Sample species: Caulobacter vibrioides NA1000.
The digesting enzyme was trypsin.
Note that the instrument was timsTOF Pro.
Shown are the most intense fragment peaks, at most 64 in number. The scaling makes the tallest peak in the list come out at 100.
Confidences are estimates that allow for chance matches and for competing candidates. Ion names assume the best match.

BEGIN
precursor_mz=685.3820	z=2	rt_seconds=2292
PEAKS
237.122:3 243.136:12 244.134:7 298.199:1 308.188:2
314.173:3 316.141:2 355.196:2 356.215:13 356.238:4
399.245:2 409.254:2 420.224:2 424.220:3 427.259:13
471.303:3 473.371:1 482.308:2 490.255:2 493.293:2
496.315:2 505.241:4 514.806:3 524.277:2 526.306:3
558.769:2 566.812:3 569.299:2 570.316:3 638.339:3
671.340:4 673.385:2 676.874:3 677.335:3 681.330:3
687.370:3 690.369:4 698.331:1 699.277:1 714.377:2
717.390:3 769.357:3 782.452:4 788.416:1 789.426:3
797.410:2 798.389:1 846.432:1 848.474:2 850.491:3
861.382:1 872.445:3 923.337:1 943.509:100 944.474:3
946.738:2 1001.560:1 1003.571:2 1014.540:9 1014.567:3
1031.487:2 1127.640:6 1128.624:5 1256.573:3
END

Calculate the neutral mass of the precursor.
A neutral mass of 1368.749 Da follows from (m/z − 1.00728) × 2.

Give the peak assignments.
490.255 is y4+ | 690.369 is y6+ +TV | 789.426 is y7+ +V | 943.509 is y9+ +PG | 1014.540 is y10+ +A | 1127.640 is y11+ +L | 243.136 is b2+ +IE | 356.215 is b3+ +L | 427.259 is b4+ +A | 676.874 is precursor-NH3++ | 314.173 is int. ELA | 355.196 is int. PGVT | 569.299 is int. PGVTVD

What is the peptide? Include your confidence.
IELAPGVTVDEVK
How sure: 0.99

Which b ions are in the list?
b2, b3 and b4.

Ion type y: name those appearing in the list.
y4, y6, y7, y9, y10 and y11.

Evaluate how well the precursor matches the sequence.
Error in ppm: -0.4 (calculated m/z 685.3823).

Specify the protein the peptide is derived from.
Succinyl-CoA:3-ketoacid-coenzyme A transferase subunit B (CCNA_00207, A0A0H3C682), residues 190 to 202.